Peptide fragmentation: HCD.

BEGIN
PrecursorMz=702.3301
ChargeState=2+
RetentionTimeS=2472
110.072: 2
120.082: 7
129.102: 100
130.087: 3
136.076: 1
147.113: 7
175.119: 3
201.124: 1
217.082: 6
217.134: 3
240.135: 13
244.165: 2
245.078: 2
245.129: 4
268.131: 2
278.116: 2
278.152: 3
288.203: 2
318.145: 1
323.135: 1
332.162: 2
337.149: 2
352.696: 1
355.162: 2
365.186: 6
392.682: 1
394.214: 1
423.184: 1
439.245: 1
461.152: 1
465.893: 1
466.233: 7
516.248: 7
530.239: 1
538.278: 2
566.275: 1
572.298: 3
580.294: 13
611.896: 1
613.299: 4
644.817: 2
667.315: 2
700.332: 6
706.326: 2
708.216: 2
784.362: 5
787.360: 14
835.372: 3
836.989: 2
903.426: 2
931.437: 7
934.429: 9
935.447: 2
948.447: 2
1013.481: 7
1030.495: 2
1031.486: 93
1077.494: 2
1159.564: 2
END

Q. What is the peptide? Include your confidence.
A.
  DEKPFSSFTSMK | high, 99%

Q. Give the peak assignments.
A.
| m/z | ion |
|---|---|
| 147.113 | y1 |
| 278.152 | y2 |
| 365.186 | y3 |
| 466.233 | y4 |
| 613.299 | y5 |
| 700.332 | y6 |
| 787.360 | y7 |
| 934.429 | y8 |
| 1031.486 | y9 |
| 516.248 | y9²⁺ |
| 1159.564 | y10 |
| 580.294 | y10²⁺ |
| 644.817 | y11²⁺ |
| 245.078 | b2 |
| 129.102 | y1-H2O |
| 130.087 | y1-NH3 |
| 1013.481 | y9-H2O |
| 355.162 | b3-H2O |
| 217.082 | a2 |
| 217.134 | int PF-CO |
| 245.129 | int PF |
| 332.162 | int PFS |
| 423.184 | int SSFT |
| 120.082 | immonium F |